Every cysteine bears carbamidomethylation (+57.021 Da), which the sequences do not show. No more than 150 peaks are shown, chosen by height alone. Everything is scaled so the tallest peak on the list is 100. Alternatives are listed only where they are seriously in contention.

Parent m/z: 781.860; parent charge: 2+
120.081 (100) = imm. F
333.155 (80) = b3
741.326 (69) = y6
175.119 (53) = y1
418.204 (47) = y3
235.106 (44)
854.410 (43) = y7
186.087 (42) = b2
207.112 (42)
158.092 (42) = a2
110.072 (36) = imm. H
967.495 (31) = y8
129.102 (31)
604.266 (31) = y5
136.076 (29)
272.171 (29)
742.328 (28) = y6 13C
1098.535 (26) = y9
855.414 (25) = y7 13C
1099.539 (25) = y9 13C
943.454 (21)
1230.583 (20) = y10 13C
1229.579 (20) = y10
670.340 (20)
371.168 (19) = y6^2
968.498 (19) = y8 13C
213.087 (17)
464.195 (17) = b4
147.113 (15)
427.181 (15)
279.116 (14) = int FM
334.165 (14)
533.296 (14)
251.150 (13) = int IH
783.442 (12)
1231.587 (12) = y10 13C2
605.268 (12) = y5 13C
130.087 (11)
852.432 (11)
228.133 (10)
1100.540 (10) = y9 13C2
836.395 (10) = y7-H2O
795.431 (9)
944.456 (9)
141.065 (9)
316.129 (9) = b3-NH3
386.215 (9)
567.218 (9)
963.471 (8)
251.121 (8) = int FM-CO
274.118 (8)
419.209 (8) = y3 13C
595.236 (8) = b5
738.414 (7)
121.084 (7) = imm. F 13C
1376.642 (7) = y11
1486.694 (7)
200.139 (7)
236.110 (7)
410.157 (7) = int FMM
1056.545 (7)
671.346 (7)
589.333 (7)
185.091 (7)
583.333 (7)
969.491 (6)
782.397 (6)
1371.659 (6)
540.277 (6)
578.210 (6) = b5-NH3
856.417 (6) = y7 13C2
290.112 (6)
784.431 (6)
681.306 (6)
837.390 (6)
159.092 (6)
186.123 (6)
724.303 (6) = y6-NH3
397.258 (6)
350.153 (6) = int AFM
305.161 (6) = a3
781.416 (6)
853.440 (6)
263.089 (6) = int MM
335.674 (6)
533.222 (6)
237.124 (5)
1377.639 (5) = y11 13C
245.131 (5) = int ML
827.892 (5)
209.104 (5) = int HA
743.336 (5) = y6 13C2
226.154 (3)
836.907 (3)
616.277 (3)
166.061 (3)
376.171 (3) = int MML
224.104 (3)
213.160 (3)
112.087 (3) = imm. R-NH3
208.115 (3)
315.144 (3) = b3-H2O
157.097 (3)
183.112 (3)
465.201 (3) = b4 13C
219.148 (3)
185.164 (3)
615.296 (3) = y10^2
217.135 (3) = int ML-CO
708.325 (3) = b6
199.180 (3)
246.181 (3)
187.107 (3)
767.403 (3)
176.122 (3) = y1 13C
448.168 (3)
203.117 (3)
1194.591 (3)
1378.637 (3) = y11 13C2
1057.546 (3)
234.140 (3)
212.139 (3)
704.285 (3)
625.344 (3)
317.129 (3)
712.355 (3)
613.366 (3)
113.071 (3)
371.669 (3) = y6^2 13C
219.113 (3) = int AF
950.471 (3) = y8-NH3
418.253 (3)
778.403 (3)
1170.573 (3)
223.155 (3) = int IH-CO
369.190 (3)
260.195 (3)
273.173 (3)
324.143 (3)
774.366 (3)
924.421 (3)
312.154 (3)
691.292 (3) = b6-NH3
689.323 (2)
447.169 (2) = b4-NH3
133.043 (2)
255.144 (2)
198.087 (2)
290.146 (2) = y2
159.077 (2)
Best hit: NAFMMLIHADQDR selected as M+1 (0.90)
Modified residues: none; Elemental formula: C66H104N20O20S2; Calculated monoisotopic mass: 1560.7177 Da; Intensity explained: 59%; From protein: Coatomer subunit beta (COPB1, P53618); Taxon: Homo sapiens; Precursor neutral mass: 1561.705 Da (M+1 peak); Order not shown by the fragments: N1-A2, A9-D10

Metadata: Sample origin: Homo sapiens. Sample details: material: lung tissue; clinical group: lung squamous cell carcinoma tumor; method: label-free LC-MS/MS, Q Exactive, basic reversed-phase fractionation; fraction: bRPLC fraction 06. Protein cleavage by trypsin. MS2 fragmentation method: HCD.